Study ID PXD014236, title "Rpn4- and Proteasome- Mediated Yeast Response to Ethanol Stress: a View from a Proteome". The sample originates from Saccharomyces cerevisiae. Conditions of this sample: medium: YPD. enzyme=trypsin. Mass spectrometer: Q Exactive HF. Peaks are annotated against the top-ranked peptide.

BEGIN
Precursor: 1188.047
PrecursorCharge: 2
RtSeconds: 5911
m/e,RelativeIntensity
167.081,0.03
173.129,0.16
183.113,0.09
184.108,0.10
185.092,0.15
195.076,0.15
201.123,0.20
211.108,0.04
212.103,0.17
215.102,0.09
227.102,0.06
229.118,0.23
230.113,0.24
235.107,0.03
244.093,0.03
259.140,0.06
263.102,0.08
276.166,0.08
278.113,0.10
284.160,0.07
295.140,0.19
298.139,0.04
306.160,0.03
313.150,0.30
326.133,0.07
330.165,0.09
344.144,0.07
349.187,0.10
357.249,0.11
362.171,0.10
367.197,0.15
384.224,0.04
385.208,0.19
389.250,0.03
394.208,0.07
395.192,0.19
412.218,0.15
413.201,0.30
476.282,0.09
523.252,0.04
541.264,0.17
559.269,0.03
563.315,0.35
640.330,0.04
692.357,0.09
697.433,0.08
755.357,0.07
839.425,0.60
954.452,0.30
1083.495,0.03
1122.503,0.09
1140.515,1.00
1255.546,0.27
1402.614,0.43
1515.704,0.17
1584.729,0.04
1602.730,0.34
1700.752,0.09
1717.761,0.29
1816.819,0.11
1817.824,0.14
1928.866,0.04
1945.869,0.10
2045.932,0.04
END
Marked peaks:
173.129 → int(TV-CO)
183.113 → int(TV-H2O)
201.123 → int(TV)
211.108 → int(VE-H2O)
212.103 → b2-H2O
215.102 → int(VD)
229.118 → int(VE)
230.113 → b2
235.107 → int(FD-CO)
259.140 → y2-NH3
263.102 → int(FD)
276.166 → y2
313.150 → b3-H2O
326.133 → int(EVD-H2O)
330.165 → int(TVE)
344.144 → int(EVD)
389.250 → y3
412.218 → b4-H2O
413.201 → b4-NH3
476.282 → y4
541.264 → b5-H2O
559.269 → b5
563.315 → y5
640.330 → b6-H2O
692.357 → y6
755.357 → b7-H2O
839.425 → y7
954.452 → y8
1083.495 → y9
1122.503 → y10-H2O
1140.515 → y10
1255.546 → y11
1402.614 → y12
1515.704 → y13
1584.729 → y14-H2O
1602.730 → y14
1717.761 → y15
1816.819 → y16
1817.824 → y16+i
1945.869 → y17
Peptide call: QTTVEVDSLFDGEDFESSLTR - almost certain, 99%
Mods: none
Formula: C101H155N25O41
Monoisotopic mass: 2374.0812 Da
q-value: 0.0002
Specificity: one end was not made by the enzyme
Residues the ladder does not order: Q1-T2, T3-V4, T20-R21